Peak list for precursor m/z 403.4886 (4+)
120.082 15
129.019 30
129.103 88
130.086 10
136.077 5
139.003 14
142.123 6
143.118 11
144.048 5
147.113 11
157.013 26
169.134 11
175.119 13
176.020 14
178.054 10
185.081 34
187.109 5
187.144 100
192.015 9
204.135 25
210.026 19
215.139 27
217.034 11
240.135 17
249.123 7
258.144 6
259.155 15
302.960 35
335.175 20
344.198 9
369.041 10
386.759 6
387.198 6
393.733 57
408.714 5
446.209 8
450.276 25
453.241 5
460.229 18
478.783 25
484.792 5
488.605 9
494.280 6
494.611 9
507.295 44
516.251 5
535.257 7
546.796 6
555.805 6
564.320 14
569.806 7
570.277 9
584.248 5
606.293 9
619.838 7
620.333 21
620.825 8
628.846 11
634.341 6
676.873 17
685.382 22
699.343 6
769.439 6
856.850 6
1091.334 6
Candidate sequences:
* LKLENGGLVRENLR, probability 0.99
Monoisotopic mass: 1609.9264 Da | Protein match: ORC ubiquitin ligase 1 (OBI1, Q5W0B1) | Organism: Homo sapiens | Measured neutral mass: 1609.925 Da | Residues the ladder does not order: L1-K2, R10-L13
Labelled peaks: y1 (175.119); y5++ (344.198); y6++ (393.733); y7++ (450.276); y8++ (478.783); y9++ (507.295); y10++ (564.320); y11++ (628.846); y12++ (685.382); y6-NH3 (769.439); y10-NH3++ (555.805); y11-H2O++ (619.838); y11-NH3++ (620.333); y12-NH3++ (676.873); b3-H2O++ (169.134)

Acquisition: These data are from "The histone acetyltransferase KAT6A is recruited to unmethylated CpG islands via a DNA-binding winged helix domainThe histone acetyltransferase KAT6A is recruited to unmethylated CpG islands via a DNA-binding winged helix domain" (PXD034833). The origin of the sample is Homo sapiens. Experimental condition: strain: HEK293; material: cells; extract: FLAG immunoprecipitation. The proteins were cleaved with trypsin. For these measurements the instrument was Q Exactive HF and fragmentation was done by HCD.